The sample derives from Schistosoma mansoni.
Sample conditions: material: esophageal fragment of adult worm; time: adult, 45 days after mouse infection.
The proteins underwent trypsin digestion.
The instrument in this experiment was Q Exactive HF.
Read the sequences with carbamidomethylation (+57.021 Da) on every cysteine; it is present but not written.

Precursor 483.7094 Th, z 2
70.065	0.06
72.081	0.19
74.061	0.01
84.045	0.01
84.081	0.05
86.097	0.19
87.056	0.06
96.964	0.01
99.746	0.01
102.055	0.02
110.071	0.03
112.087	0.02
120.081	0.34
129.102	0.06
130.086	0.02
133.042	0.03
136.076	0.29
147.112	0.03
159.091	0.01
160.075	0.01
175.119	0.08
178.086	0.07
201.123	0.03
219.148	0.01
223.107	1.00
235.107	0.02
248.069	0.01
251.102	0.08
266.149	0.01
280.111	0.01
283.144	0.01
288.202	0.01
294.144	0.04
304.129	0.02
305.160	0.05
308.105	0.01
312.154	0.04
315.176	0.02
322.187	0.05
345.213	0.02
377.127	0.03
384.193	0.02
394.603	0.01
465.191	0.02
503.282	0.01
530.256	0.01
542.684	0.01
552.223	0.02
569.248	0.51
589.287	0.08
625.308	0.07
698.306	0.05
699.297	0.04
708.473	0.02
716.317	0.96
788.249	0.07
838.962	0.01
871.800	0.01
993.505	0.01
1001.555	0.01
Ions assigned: 175.119 is y1 +R, 322.187 is y2 +F, 569.248 is y4 +SC, 716.317 is y5 +F, 251.102 is b2 +SY, 305.160 is y2-NH3, 465.191 is y3-NH3, 552.223 is y4-NH3, 698.306 is y5-H2O, 699.297 is y5-NH3, 223.107 is a2, 235.107 is internal FS, 248.069 is internal SC, 280.111 is internal CF-CO, 308.105 is internal CF, 112.087 is R-NH3 immonium, 120.081 is F immonium, 133.042 is C(cam) immonium, 136.076 is Y immonium
Top candidate: SYFSCFR
Certainty: fairly confident
Molecular formula: C44H59N11O12S
Precursor mass error: -2.4 ppm
Matched intensity: 71%
Backbone bonds with an ion: 4 of 6
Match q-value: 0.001
Source protein: Putative gelsolin (A0A3Q0KUI2)
Taxon: Schistosoma mansoni
Order not shown by the fragments: S1-Y2, S4-C5